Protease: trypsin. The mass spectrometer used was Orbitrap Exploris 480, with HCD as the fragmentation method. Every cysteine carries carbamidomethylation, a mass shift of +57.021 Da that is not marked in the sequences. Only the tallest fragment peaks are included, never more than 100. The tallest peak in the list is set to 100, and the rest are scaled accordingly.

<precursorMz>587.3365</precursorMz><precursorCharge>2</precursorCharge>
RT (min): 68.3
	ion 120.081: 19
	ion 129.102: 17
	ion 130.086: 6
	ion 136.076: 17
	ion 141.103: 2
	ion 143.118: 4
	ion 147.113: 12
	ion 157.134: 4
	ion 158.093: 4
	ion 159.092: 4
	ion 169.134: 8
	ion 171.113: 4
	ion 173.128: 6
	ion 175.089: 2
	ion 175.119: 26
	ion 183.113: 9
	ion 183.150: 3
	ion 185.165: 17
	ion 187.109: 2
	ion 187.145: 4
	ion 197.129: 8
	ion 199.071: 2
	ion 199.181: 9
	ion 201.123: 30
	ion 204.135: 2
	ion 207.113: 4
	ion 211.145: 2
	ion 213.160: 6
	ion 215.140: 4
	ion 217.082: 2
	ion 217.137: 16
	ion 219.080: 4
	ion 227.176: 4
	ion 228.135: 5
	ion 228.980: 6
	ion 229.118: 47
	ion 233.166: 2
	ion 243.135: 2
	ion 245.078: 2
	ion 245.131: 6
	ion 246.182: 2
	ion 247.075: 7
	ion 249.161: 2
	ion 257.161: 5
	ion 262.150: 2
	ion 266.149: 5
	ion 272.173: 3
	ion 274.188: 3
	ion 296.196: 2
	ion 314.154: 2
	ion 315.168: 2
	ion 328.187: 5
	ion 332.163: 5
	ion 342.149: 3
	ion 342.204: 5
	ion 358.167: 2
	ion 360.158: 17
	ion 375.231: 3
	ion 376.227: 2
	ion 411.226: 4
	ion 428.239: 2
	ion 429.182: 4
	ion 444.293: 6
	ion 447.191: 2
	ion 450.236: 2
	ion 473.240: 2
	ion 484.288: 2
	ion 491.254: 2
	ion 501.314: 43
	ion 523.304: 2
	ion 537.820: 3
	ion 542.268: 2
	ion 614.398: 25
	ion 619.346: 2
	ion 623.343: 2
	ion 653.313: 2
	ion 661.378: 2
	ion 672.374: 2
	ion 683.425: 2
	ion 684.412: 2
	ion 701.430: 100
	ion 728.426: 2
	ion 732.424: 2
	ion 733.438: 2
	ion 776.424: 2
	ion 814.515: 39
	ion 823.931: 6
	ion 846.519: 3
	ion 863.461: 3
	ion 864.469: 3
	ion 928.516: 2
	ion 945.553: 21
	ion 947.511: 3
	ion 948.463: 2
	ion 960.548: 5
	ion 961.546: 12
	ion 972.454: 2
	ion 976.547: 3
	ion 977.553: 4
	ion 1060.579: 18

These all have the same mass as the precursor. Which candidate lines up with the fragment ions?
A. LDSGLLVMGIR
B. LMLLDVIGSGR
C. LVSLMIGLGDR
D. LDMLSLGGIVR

(D)
In terms of matched b and y ions, the counts are 4 for A, 3 for B, 3 for C and 12 for D.

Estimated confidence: almost certain, 99%
Peaks accounted for: {"143.118": "int LG-CO", "158.093": "y1-NH3", "171.113": "int LG", "175.119": "y1", "185.165": "int IV-CO", "201.123": "a2", "213.160": "int IV", "217.137": "int ML-CO", "219.080": "int DM-CO", "228.135": "int LGG", "229.118": "b2", "245.131": "int ML", "247.075": "int DM", "257.161": "y2-NH3", "274.188": "y2", "315.168": "int SLGG", "332.163": "a3", "342.149": "b3-H2O", "360.158": "b3", "444.293": "y4", "447.191": "int DMLS", "473.240": "b4", "484.288": "y5-NH3", "501.314": "y5", "542.268": "b5-H2O", "614.398": "y6", "683.425": "y7-H2O", "701.430": "y7", "814.515": "y8", "945.553": "y9", "1060.579": "y10"}